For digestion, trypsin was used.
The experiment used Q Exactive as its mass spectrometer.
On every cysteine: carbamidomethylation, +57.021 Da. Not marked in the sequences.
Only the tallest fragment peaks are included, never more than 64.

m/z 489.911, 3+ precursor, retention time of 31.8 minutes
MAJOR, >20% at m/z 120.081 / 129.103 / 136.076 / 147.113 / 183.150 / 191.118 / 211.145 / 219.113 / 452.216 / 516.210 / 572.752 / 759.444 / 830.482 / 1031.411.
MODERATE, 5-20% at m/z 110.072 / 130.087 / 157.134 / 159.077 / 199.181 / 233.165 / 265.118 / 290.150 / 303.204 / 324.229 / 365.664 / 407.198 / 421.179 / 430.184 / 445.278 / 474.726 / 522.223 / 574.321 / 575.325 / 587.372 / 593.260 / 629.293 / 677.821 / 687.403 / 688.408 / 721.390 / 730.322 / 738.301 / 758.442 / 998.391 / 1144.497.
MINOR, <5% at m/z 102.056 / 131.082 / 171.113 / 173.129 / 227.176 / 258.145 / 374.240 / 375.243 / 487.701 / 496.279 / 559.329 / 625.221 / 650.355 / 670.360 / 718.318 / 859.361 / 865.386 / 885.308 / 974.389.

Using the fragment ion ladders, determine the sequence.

Taking the precursor at m/z 489.911 with its charge of 3+, we get a neutral mass of 1466.711 Da.

y ladder as read from the C-terminus, with water plus a proton (19.018) as the base:
y1 147.113: +128.095 = K
y3 407.198: +260.085 = a gap that could be E + M
y4 522.223: +115.025 = D
y5 593.260: +71.037 = A
y6 730.322: +137.062 = H
y7 859.361: +129.039 = E
y8 974.389: +115.028 = D
y9 1031.411: +57.022 = G
y10 1144.497: +113.086 = L/I
MH+ exceeds the last y ion by 323.22, corresponding to an unread stretch

b ions: N-terminus first, starting mass one proton (1.007):
b2 211.145: +210.138 = a gap that could be L/I + P
b3 324.229: +113.084 = L/I

So far the sequence reads {210.138}LLGDEHAD{260.085}K, with masses in place of the unread parts. Mass does not tell L from I, so L stands for either.

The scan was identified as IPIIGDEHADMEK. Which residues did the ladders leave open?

- IP: calculated 210.137, observed 210.138
- ME: calculated 260.083, observed 260.085
The whole peptide comes to 1466.708 Da, against 1466.711 measured.

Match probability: 0.99
Annotated peaks: 102.056 = imm(E); 110.072 = imm(H); 129.103 = y1-H2O; 130.087 = y1-NH3; 147.113 = y1; 171.113 = IG internal; 183.150 = a2; 199.181 = II-CO internal; 211.145 = b2; 227.176 = II internal; 258.145 = y2-H2O; 324.229 = b3; 365.664 = y6++; 407.198 = y3; 421.179 = y7-H2O++; 430.184 = y7++; 452.216 = y12+++; 487.701 = y8++; 496.279 = PIIGD internal; 516.210 = y9++; 522.223 = y4; 572.752 = y10++; 593.260 = y5; 629.293 = y11++; 677.821 = y12++; 730.322 = y6; 859.361 = y7; 974.389 = y8; 1031.411 = y9; 1144.497 = y10
Another precursor seems to contribute: FAALEAAGVK/2 at m/z 488.78, with 219.113 = b2; 290.150 = b3; 303.204 = y3; 374.240 = y4; 445.278 = y5; 574.321 = y6; 687.403 = y7; 758.442 = y8